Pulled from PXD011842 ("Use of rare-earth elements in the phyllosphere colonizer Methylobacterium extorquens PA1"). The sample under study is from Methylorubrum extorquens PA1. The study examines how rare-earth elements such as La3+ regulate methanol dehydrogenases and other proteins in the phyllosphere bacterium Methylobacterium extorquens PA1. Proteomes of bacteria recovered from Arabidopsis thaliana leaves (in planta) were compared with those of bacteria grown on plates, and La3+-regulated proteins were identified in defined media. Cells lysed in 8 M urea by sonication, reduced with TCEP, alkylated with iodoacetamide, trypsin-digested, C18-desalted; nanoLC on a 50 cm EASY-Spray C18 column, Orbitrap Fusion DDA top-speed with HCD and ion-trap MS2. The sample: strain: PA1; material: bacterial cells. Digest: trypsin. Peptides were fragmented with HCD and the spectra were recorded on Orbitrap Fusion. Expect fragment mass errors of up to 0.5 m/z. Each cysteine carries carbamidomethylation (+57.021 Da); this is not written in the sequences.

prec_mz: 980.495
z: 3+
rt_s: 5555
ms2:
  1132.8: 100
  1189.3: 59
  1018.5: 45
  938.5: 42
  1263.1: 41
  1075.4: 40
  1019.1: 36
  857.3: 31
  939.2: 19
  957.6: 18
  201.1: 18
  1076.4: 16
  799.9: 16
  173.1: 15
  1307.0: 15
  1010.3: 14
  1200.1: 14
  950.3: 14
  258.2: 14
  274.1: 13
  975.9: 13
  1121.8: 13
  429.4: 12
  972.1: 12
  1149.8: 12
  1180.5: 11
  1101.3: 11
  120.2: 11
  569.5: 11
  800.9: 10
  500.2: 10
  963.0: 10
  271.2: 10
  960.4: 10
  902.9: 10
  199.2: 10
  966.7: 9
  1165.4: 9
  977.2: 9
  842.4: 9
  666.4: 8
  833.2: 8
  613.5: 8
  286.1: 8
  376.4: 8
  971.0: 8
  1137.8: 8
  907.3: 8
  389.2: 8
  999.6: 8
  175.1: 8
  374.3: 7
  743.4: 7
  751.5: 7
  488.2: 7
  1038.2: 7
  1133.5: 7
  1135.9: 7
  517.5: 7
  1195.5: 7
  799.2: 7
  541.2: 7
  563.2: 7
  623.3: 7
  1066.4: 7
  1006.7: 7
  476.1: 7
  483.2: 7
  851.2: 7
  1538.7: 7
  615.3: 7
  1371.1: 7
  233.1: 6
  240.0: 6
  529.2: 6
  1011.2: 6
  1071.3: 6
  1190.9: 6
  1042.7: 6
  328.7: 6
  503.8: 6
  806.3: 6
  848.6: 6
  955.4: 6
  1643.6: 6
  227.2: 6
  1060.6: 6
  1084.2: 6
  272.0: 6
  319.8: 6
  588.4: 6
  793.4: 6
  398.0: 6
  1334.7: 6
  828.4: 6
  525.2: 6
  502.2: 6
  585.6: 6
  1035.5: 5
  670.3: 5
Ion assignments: {"y1": 175.1, "y4": 541.2, "y4^2+": 271.2, "y13^2+": 751.5, "y14^2+": 799.9, "y15^2+": 857.3, "y16^2+": 938.5, "y17^2+": 1018.5, "y18^2+": 1075.4, "y19^2+": 1132.8, "y20^2+": 1189.3, "y21^2+": 1263.1, "y21^3+": 842.4, "y23^2+": 1334.7, "b2": 201.1, "b6": 563.2, "b22^2+": 1200.1, "a2": 173.1, "imm. F": 120.2}
Best match: AEAGSFLDLCYNPAFATEVTLQPIRR (confidence 99%)
PTMs: only the fixed ones
Calculated monoisotopic mass: 2938.4647 Da
Share of listed intensity explained: 41%
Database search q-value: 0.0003
From protein: Uroporphyrinogen decarboxylase (hemE, A0AAX3WLZ1)
Location: 47-72
Organism: Methylorubrum extorquens
Neutral mass: 2938.463 Da
Residues whose order the peaks leave open: A1-E2, G4-S5, A14-Q22, P23-R25